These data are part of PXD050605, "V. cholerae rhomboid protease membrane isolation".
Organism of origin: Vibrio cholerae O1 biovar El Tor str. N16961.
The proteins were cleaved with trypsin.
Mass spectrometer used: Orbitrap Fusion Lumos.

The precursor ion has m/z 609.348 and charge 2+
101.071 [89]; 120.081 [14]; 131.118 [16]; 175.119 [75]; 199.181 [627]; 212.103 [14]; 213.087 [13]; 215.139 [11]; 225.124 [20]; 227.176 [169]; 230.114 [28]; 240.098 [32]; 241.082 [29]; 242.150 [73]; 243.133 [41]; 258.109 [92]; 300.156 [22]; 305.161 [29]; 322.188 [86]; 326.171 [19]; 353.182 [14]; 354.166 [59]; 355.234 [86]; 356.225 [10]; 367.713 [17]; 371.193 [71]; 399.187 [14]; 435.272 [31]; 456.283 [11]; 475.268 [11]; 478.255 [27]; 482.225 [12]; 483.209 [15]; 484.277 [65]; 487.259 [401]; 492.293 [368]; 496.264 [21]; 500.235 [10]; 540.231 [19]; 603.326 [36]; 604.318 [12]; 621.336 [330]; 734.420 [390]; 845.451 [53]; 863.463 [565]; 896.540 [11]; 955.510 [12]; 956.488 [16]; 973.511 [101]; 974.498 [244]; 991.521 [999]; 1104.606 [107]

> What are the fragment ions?
175.119	y1
322.188	y2
435.272	y3
492.293	y4
621.336	y5
734.420	y6
367.713	y6++
863.463	y7
991.521	y8
496.264	y8++
1104.606	y9
227.176	b2
355.234	b3
484.277	b4
305.161	y2-NH3
475.268	y4-NH3
603.326	y5-H2O
845.451	y7-H2O
973.511	y8-H2O
974.498	y8-NH3
487.259	y8-H2O++
199.181	a2
456.283	a4
215.139	int EL-CO
225.124	int EL-H2O
230.114	int QE-CO
240.098	int QE-H2O
242.150	int IQ
243.133	int EL
258.109	int QE
300.156	int LEG
353.182	int IQE-H2O
371.193	int IQE
500.235	int QELE
101.071	imm Q
120.081	imm F

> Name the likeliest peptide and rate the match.
IIQELEGLFR (confidence 99%)